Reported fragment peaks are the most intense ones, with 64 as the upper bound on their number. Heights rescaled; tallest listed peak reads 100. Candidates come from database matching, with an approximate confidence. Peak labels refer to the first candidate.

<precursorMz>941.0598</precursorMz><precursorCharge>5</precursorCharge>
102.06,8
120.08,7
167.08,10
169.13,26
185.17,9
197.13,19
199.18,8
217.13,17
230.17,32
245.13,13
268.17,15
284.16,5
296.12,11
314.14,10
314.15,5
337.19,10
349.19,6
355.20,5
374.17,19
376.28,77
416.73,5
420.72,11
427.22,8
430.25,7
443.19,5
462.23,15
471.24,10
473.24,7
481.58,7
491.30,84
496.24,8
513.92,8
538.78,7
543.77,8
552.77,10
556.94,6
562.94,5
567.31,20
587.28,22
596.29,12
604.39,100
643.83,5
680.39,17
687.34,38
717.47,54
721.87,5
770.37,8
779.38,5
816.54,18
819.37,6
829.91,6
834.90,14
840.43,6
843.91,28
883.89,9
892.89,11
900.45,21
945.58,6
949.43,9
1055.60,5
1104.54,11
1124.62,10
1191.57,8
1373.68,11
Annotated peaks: 102.06 = E immonium | 120.08 = F immonium | 169.13 = internal PV-CO | 197.13 = internal PV | 217.13 = internal PF-CO | 230.17 = tag ion | 245.13 = internal PF | 268.17 = internal PVA | 284.16 = b3^2+ | 296.12 = internal PSE-H2O | 314.14 = internal PSE | 355.20 = internal PVAS | 374.17 = internal PFE | 376.28 = y1 | 420.72 = b5^2+ | 427.22 = internal PSEL | 430.25 = b2 | 462.23 = b6-H2O^2+ | 471.24 = b6^2+ | 473.24 = internal PFEV | 491.30 = y2 | 543.77 = b7-H2O^2+ | 552.77 = b7^2+ | 567.31 = b3 | 587.28 = b8-H2O^2+ | 596.29 = b8^2+ | 604.39 = y3 | 643.83 = b9-H2O^2+ | 680.39 = b4 | 687.34 = b10-H3PO4^2+ | 717.47 = y4 | 779.38 = b12-H3PO4^2+ | 816.54 = y5 | 819.37 = b12-H2O^2+ | 840.43 = b5 | 843.91 = b13-H3PO4^2+ | 883.89 = b13-H2O^2+ | 892.89 = b13^2+ | 900.45 = b14-H3PO4^2+ | 945.58 = y6 | 949.43 = b14^2+ | 1104.54 = b7 | 1191.57 = b8 | 1373.68 = b10-H3PO4
Rank 1: (tmt)-AEHIC(cam)TYSLS(ph)PSELPVASVEK(tmt)DS(ph)PES(ph)PFEVIIDK(tmt) [weak, 60%] or (tmt)-AEHIC(cam)TYSLS(ph)PSELPVAS(ph)VEK(tmt)DS(ph)PESPFEVIIDK(tmt) [very weak, 20%] or (tmt)-AEHIC(cam)TYSLS(ph)PSELPVAS(ph)VEK(tmt)DSPES(ph)PFEVIIDK(tmt) [very weak, 15%]
The site of the modification is ambiguous.
Protein's organism: Mus musculus | Measured neutral mass: 4700.263 Da

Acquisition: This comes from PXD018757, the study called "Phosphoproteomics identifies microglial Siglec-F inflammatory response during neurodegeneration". This one is from Mus musculus. Experimental condition: method: TMT labelled, phosphopeptide enrichment, LC-MS/MS. The protein sample was treated with trypsin for digestion. Method used for fragmentation: HCD.